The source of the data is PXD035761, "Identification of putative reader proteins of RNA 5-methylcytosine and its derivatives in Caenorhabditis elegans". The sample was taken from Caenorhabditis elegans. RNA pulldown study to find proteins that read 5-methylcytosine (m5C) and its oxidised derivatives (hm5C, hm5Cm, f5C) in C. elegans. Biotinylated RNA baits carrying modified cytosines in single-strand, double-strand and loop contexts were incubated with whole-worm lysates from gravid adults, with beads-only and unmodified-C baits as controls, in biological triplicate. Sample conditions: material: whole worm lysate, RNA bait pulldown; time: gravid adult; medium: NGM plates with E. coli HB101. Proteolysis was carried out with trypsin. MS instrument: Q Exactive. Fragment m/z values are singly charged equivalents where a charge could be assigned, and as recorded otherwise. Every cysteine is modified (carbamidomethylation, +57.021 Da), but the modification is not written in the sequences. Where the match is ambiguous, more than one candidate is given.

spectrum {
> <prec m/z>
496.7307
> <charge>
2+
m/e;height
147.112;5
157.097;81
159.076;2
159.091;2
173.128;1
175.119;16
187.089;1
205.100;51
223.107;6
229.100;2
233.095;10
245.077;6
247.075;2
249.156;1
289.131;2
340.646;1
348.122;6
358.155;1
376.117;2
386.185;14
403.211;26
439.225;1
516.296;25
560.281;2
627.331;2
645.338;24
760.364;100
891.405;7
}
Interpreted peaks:
mz,ion
175.12,y1
403.21,y3
516.30,y4
645.34,y5
760.36,y6
891.41,y7
233.10,b2
348.12,b3
289.13,y2-NH3
386.19,y3-NH3
627.33,y5-H2O
205.10,a2
229.10,int. PM
245.08,int. DE
247.08,int. MD
376.12,int. MDE
Peptide call: TMDELPMR
Confidence: high
Mods: none; Elemental formula: C40H69N11O14S2; Precursor mass error: +0.2 ppm; Intensity explained: 74%; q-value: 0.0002; Observed mass: 991.447 Da